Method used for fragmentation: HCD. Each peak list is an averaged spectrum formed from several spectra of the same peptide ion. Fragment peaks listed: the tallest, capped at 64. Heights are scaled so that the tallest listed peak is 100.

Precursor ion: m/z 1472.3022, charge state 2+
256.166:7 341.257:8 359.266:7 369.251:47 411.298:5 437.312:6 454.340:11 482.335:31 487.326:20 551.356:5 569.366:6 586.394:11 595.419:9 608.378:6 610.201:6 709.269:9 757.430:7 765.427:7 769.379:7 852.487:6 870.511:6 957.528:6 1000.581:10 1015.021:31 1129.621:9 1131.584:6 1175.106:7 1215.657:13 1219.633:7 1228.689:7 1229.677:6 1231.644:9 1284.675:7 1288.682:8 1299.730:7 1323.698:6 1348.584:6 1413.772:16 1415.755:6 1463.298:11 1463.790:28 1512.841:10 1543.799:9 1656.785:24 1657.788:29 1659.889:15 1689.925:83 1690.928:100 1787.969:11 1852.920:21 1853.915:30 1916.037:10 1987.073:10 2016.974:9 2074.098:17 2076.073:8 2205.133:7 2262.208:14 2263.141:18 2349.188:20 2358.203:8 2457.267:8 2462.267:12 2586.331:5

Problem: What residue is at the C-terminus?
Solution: Lysine (K).

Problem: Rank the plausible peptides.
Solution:
1) LALAILSGMSAQQFVNAVEREEVGALVK (confidence 0.99)

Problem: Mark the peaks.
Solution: 256.166 is int(ALA), 341.257 is y3-H2O, 359.266 is y3, 369.251 is b4, 411.298 is int(LAIL), 454.340 is a5, 482.335 is b5, 487.326 is y5, 569.366 is y6-NH3, 586.394 is y6, 595.419 is b6, 870.511 is b9, 1000.581 is y9, 1129.621 is y10, 1131.584 is y21^2+, 1175.106 is y22^2+, 1228.689 is y11, 1229.677 is y11 13C, 1231.644 is y23^2+, 1299.730 is y12, 1323.698 is y25^2+, 1413.772 is y13, 1415.755 is y27^2+, 1463.298 is parent-H2O^2+, 1463.790 is parent-NH3^2+, 1512.841 is y14, 1787.969 is y16, 1916.037 is y17, 1987.073 is y18, 2074.098 is y19, 2205.133 is y20, 2349.188 is y22, 2358.203 is b22, 2457.267 is b23, 2462.267 is y23